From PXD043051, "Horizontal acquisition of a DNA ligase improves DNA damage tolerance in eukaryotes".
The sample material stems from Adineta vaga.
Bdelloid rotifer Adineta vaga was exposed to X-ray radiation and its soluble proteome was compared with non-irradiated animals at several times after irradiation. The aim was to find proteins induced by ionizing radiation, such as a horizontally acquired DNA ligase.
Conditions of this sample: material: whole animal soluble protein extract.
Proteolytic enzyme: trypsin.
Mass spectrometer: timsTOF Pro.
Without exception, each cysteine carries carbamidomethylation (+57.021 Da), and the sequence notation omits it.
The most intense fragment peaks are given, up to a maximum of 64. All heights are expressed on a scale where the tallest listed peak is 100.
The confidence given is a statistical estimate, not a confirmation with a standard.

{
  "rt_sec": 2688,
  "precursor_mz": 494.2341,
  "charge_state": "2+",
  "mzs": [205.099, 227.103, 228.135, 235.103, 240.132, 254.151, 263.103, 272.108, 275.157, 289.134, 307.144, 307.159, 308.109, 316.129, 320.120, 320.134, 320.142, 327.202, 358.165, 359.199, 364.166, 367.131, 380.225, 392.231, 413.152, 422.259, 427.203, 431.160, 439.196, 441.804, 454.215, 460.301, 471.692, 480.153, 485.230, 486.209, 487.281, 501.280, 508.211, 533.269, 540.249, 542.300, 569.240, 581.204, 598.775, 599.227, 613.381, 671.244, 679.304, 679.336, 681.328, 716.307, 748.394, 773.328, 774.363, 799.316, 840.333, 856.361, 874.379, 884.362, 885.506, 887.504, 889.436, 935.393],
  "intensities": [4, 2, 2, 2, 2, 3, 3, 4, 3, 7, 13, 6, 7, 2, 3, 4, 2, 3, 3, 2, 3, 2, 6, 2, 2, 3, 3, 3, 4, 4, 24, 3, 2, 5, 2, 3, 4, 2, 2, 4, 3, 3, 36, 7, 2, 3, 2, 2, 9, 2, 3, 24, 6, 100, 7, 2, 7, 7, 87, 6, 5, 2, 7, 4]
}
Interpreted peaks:
773.33  y(6)
874.38  y(7)
569.24  y(4)
716.31  y(5)
454.22  y(3)
307.14  y(2)
856.36  y(7)-H2O
289.13  y(2)-H2O
308.11  int(FC)
205.10  int(GF)
681.33  b(6)
263.10  int(FD)
254.15  b(3)-H2O
485.23  precursor-H2O^2+
Possible peptides:
* LTGFDFCK	99%
Mass error: +0.5 ppm | Explained intensity: 64% | Bonds covered: 6 of 7 | Measured neutral mass: 986.454 Da | Residues whose order the peaks leave open: C7-K8